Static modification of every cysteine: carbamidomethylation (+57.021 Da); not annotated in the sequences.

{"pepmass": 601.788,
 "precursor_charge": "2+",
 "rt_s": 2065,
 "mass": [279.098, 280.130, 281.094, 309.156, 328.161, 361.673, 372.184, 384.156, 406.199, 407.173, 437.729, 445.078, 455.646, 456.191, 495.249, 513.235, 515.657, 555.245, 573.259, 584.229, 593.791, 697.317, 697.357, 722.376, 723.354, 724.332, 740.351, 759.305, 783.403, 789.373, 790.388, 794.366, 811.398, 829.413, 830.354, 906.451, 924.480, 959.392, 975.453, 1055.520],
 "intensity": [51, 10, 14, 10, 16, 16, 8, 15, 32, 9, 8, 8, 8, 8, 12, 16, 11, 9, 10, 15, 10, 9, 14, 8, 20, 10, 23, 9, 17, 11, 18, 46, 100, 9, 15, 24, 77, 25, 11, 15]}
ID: NLGEPTQALME [high]
PTMs: none
Molecular formula: C50H83N13O19S
Intensity explained: 51%
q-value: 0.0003
Source protein: Aspartate--tRNA(Asp/Asn) ligase (aspS, Q9A734)
Taxon: Caulobacter vibrioides
Residues whose order the peaks leave open: N1-L2, G3-E4, P5-Q7
Annotated peaks: [(811.398, "b8"), (924.480, "b9"), (279.098, "y2"), (794.366, "b8-NH3"), (906.451, "b9-H2O"), (740.351, "b7"), (783.403, "a8"), (1055.520, "b10"), (789.373, "y7"), (975.453, "y9"), (573.259, "y5-H2O")]

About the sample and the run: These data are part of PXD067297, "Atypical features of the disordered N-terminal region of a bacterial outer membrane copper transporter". Organism of origin: Caulobacter vibrioides NA1000. Sample conditions: strain: NA1000; medium: PYE. For digestion, trypsin was used. Acquired on timsTOF Pro.